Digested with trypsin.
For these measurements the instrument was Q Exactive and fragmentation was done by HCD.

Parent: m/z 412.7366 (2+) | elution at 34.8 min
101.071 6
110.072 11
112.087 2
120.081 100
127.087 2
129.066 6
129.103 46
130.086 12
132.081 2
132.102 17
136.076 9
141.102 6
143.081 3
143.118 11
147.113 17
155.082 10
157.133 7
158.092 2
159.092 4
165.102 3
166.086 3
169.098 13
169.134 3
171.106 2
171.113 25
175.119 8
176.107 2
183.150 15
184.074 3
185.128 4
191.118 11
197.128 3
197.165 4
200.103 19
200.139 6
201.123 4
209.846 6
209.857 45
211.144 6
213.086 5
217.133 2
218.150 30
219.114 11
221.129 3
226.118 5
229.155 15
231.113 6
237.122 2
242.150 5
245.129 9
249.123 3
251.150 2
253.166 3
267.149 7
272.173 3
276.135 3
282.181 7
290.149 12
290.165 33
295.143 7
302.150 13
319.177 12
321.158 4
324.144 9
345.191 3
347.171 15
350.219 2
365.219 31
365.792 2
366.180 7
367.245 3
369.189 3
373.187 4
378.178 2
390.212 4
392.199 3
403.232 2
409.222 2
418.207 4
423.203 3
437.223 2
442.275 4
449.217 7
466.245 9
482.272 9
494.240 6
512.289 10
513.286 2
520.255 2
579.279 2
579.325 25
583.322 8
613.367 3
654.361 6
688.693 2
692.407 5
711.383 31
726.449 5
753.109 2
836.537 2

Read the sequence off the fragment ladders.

The neutral mass calculated from the precursor m/z 412.7366 and charge 2+ is 823.459 Da.

y series read C-terminus first; origin at water plus a proton (19.018):
y1 147.113: +128.095 = K
y2 218.150: +71.037 = A
y3 365.219: +147.069 = F
y4 512.289: +147.070 = F
y5 583.322: +71.033 = A
y6 654.361: +71.039 = A
y7 711.383: +57.022 = G
From the final y ion to the full peptide (MH+): 113.08 = L/I

Reading from the N-terminal end, the b series starts at a proton (1.007):
b2 171.113: +170.106 = possibly A + V, or G + L/I (order not shown)
b3 242.150: +71.037 = A

The peptide matched here is IGAAFFAK; its mass is calculated as 823.459 Da. Caveat: nothing in these steps tells L from I.

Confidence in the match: high, 99%
Peaks accounted for:
immonium F 120.081
y1-18 129.103
y1-17 130.086
a2 143.118
y1 147.113
b2 171.113
internal-GAA 200.103
y2-18 200.139
y2-17 201.123
y2 218.150
b3 242.150
internal-AAF 290.149
internal-GAAF 347.171
y3 365.219
internal-AFF 366.180
y4 512.289
y5 583.322
y6 654.361
y7 711.383